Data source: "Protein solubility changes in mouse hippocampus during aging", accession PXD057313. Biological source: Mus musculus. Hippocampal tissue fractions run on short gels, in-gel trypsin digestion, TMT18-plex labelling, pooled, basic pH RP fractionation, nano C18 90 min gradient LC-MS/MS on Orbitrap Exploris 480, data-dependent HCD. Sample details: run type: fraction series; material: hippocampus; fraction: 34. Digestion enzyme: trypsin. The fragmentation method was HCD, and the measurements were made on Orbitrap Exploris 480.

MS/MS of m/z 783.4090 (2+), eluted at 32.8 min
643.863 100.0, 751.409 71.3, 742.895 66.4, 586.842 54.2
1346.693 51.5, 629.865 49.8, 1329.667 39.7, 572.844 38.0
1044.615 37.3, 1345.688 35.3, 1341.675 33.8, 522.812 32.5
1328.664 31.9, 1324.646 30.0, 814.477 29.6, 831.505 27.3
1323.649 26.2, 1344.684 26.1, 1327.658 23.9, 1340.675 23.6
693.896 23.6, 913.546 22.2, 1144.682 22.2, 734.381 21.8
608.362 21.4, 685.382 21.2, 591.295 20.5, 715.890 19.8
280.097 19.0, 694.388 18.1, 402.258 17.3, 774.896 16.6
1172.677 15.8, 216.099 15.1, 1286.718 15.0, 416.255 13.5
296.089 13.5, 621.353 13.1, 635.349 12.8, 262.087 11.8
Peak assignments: 216.10 = y2-CH4SO | 262.09 = y2-H2O | 280.10 = y2 | 522.81 = b6++ | 586.84 = b7++ | 635.35 = b8-NH3++ | 643.86 = b8++ | 751.41 = parent-CH4SO++ | 774.90 = parent-NH3++ | 814.48 = b4-NH3 | 831.51 = b4 | 913.55 = b5-NH3 | 1044.62 = b6 | 1144.68 = a7 | 1172.68 = b7 | 1286.72 = b8
Best match: (+304.21)-LRQEVNQNM(+15.99)N [90%]
Calculated monoisotopic mass: 1564.7952 Da | Share of listed intensity explained: 43% | Cleavages seen: 4 of 9 | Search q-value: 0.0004